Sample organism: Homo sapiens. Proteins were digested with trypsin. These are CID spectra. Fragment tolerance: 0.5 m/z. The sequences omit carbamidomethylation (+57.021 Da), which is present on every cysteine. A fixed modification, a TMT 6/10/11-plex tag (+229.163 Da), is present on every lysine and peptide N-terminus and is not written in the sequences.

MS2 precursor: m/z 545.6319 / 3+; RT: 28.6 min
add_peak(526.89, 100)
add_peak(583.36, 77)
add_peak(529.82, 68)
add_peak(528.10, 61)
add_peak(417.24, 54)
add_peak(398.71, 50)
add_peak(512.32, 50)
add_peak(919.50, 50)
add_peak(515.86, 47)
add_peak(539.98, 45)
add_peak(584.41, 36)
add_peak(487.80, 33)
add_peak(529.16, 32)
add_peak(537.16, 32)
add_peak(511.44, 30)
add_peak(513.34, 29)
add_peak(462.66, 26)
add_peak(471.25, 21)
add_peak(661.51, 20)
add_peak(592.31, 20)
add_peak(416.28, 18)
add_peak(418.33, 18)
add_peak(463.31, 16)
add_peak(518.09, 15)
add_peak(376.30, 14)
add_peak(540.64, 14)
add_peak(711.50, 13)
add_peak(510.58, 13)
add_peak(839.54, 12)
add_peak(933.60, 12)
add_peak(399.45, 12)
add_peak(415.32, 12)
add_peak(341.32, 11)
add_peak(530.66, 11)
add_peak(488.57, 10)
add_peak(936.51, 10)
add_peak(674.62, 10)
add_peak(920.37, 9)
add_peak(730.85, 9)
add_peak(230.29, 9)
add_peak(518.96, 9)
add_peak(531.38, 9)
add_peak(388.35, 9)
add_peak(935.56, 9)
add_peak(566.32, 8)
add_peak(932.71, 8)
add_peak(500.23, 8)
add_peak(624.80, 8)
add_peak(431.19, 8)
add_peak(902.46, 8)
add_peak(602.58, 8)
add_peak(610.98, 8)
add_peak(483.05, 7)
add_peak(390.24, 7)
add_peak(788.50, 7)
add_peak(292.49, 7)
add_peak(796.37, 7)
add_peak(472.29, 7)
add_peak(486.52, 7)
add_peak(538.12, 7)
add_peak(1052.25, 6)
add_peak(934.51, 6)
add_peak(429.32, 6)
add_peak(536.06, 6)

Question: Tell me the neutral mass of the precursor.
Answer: 1633.874 Da [(m/z − 1.00728) × 3].

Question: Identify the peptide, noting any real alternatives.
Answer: {"AQHDDQQPVVLR": "99%"}

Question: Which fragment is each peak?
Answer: y5++ 292.49; b4++ 341.32; b5++ 398.71; b2+ 429.32; b6++ 462.66; y4+ 486.52; b7++ 526.89; parent-H2O+++ 539.98; y5+ 583.36; y5+ iso1 584.41; b9++ 624.80; b10++ 674.62; y6+ 711.50; b11++ 730.85; b5+ 796.37; y7+ 839.54

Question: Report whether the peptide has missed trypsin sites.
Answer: It has none.

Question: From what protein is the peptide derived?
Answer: Arf-GAP with Rho-GAP domain, ANK repeat and PH domain-containing protein 3 (ARAP3, Q8WWN8), residues 1323 to 1334.